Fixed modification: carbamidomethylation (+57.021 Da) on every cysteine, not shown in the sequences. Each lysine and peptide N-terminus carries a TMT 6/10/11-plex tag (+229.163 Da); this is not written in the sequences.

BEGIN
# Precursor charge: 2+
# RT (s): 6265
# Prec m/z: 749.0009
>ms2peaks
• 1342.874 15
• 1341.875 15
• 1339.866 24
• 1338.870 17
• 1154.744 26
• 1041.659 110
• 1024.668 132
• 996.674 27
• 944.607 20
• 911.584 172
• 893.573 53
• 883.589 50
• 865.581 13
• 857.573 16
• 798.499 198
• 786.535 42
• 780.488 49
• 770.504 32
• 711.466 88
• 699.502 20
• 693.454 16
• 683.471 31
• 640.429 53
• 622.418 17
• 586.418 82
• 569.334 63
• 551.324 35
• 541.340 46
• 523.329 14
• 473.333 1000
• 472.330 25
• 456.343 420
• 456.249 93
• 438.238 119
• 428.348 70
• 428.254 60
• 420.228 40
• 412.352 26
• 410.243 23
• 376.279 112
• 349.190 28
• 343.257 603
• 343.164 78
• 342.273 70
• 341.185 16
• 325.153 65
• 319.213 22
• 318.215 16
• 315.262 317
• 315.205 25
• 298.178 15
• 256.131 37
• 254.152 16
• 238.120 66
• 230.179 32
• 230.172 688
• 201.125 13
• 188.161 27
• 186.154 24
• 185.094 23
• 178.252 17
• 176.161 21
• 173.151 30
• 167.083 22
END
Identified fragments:
376.279,y_1
473.333,y_2
586.418,y_3
699.502,y_4
786.535,y_5
857.573,y_6
944.607,y_7
1041.659,y_8
1154.744,y_9
343.257,b_1
456.343,b_2
640.429,b_4
711.466,b_5
798.499,b_6
911.584,b_7
1024.668,b_8
622.418,b_4-H2O
693.454,b_5-H2O
780.488,b_6-H2O
893.573,b_7-H2O
315.262,a_1
428.348,a_2
683.471,a_5
770.504,a_6
883.589,a_7
996.674,a_8
167.083,PS-H2O internal
185.094,PS internal
201.125,SL internal
238.120,PSA-H2O internal
256.131,PSA internal
298.178,LPS internal
343.164,PSAS internal
456.249,PSASL internal
569.334,PSASLI internal
230.172,intact tag
Candidate peptides:
- ILPSASLIPK - 0.99
Modifications: only the fixed ones
Calculated mass: 1495.9743 Da
Precursor error: +8.6 ppm
Matched intensity: 85%
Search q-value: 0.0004
Observed mass: 1495.987 Da

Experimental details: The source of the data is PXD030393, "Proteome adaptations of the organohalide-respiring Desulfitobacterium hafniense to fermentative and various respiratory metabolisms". The sample analysed here came from Desulfitobacterium hafniense DCB-2. Proteins were digested with trypsin. Mass spectrometer: Orbitrap Fusion Lumos. Fragmentation method: HCD.